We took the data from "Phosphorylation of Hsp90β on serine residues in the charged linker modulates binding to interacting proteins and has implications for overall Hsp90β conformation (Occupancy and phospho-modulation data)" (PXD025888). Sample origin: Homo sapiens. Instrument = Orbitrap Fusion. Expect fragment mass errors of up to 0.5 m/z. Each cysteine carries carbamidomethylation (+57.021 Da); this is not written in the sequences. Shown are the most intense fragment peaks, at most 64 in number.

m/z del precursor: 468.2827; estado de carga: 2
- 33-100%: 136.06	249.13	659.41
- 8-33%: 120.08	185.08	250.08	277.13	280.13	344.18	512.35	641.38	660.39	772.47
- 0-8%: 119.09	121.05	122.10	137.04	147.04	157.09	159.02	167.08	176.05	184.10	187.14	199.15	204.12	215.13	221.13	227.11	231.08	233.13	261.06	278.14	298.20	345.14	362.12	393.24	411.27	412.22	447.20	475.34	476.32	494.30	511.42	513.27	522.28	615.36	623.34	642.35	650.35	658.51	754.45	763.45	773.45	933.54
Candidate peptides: {"YLFTLIR(+10)": "99%"}
Mods: a heavy SILAC label on R7
Share of listed intensity explained: 60%
Protein: Nuclear pore complex protein Nup107 (NUP107, P57740)
Organism: Homo sapiens
Residues whose order the peaks leave open: none
Fragment annotation: 185.08 is y1, 298.20 is y2, 411.27 is y3, 512.35 is y4, 659.41 is y5, 772.47 is y6, 277.13 is b2, 167.08 is y1-H2O, 280.13 is y2-H2O, 393.24 is y3-H2O, 494.30 is y4-H2O, 641.38 is y5-H2O, 249.13 is a2, 120.08 is F immonium, 412.22 is y3 isotope, 513.27 is y4 isotope, 660.39 is y5 isotope, 773.45 is y6 isotope